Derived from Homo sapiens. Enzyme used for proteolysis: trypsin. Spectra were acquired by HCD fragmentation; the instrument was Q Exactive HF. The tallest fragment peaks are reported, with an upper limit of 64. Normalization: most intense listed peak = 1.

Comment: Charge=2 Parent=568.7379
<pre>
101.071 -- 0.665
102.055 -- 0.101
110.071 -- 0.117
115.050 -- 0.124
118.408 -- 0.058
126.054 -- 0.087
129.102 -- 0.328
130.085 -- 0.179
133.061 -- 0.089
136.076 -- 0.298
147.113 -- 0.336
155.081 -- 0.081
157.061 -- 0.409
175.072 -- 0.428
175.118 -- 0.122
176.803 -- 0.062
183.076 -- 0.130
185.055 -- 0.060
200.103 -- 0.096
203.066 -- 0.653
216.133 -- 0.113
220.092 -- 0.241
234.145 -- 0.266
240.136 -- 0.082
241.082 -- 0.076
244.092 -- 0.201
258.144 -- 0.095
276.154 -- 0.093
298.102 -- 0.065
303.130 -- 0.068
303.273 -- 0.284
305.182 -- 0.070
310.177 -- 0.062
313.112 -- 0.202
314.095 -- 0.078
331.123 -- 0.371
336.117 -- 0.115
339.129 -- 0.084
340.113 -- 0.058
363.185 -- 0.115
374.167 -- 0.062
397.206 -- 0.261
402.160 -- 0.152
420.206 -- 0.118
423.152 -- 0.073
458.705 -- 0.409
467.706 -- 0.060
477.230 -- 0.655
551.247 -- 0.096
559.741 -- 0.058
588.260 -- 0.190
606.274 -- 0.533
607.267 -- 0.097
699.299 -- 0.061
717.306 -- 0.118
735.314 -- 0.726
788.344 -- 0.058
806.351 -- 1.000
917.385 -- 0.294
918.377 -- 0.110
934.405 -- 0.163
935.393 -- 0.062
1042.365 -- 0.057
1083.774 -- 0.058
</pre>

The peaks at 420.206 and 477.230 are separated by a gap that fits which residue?
The difference is 57.024, which corresponds to glycine (G), residue mass 57.021.

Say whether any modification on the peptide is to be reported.
The answer is no.

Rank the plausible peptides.
SDQAEEGGSEK (confident)

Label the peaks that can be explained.
101.07 immonium Q, 102.06 immonium E, 115.05 internal-GG, 129.10 y1-H2O+, 130.09 y1-NH3+, 147.11 y1+, 175.07 a2+, 185.06 b2-H2O+, 200.10 internal-QA, 203.07 b2+, 244.09 internal-DQ, 258.14 y2-H2O+, 276.15 y2+, 303.13 a3+, 313.11 b3-H2O+, 314.10 b3-NH3+, 331.12 b3+, 363.19 y3+, 374.17 a4+, 402.16 b4+, 420.21 y4+, 458.71 y9-H2O++, 467.71 y9++, 477.23 y5+, 559.74 prec-H2O++, 588.26 y6-H2O+, 606.27 y6+, 717.31 y7-H2O+, 735.31 y7+, 788.34 y8-H2O+, 806.35 y8+, 917.39 y9-NH3+, 934.41 y9+

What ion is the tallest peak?
Peak m/z 806.351 -> y8+: the last 8 residues (AEEGGSEK), charge 1+.